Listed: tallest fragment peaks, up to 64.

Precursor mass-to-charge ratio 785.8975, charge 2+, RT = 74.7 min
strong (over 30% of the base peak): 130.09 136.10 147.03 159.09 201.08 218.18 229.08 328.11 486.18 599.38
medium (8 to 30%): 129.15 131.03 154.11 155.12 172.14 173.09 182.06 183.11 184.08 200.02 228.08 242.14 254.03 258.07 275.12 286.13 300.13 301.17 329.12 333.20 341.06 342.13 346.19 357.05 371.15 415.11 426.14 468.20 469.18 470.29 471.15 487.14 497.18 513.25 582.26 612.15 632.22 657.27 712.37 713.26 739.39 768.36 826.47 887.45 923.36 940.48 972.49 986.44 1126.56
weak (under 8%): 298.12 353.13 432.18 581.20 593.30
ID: IDLQEINNWVQAQ
Match confidence: moderate
Competing matches: LDLQEINNWVQAQ - very low
Mass alone cannot separate the I and L versions.
Neutral mass: 1569.780 Da
What each peak is for the first candidate:
  129.15 y1-H2O
  147.03 y1
  159.09 imm W
  200.02 y2-H2O
  201.08 a2
  218.18 y2
  229.08 b2
  328.11 y3-H2O
  342.13 b3
  346.19 y3
  470.29 b4
  581.20 b5-H2O
  582.26 b5-NH3
  599.38 b5
  712.37 b6
  826.47 b7
  923.36 b8-NH3
  940.48 b8
  972.49 y8
  1126.56 b9

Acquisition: The sample was digested using trypsin. The experiment used HCD for fragmentation. Fragments were measured at unit resolution, so match them within 0.5 m/z.